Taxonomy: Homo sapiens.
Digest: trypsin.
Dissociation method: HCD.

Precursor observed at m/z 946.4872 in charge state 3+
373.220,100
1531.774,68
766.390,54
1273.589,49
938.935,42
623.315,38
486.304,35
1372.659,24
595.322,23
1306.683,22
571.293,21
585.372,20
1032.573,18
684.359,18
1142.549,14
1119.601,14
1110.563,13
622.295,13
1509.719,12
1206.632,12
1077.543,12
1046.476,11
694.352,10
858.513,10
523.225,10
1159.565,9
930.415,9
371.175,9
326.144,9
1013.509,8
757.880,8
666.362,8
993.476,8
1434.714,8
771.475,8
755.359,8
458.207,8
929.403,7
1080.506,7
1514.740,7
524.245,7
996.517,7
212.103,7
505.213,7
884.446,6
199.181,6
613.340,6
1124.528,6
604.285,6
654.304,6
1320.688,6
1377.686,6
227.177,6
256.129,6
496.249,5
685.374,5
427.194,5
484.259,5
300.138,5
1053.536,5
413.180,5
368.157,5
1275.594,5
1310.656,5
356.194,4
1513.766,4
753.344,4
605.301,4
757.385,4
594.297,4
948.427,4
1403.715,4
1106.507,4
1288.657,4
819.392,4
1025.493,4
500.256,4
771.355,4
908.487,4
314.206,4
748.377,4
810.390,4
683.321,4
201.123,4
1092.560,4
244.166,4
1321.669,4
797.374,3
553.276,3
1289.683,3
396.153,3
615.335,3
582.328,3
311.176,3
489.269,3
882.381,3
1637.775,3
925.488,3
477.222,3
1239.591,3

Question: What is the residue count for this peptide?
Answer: Peptide length = 31 residues.

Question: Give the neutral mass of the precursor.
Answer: 2836.440 Da, found by subtracting 1.00728 from the m/z and multiplying the difference by 3.

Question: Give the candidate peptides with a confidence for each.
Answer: LISPAMAPGSAGGPVPGGNSSSSSSVVIPTR (confidence 99%)

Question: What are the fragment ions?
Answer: 373.220 (y3); 486.304 (y4); 585.372 (y5); 771.475 (y7); 858.513 (y8); 1032.573 (y10); 1119.601 (y11); 1206.632 (y12); 1320.688 (y13); 1377.686 (y14); 1434.714 (y15); 1531.774 (y16); 766.390 (y16^2); 1077.543 (y24^2); 227.177 (b2); 314.206 (b3); 613.340 (b6); 925.488 (b10); 996.517 (b11); 1053.536 (b12); 1110.563 (b13); 1306.683 (b15); 1403.715 (b16); 356.194 (y3-NH3); 1513.766 (y16-H2O); 1514.740 (y16-NH3); 757.385 (y16-H2O^2); 757.880 (y16-NH3^2); 884.446 (y19-NH3^2); 595.322 (b6-H2O); 666.362 (b7-H2O); 1092.560 (b13-H2O); 1288.657 (b15-H2O); 199.181 (a2); 201.123 (internal IS); 212.103 (internal GGP); 256.129 (internal SPA); 300.138 (internal PAM); 326.144 (internal PGGN); 371.175 (internal PAMA); 413.180 (internal PGGNS); 427.194 (internal PGSAGG)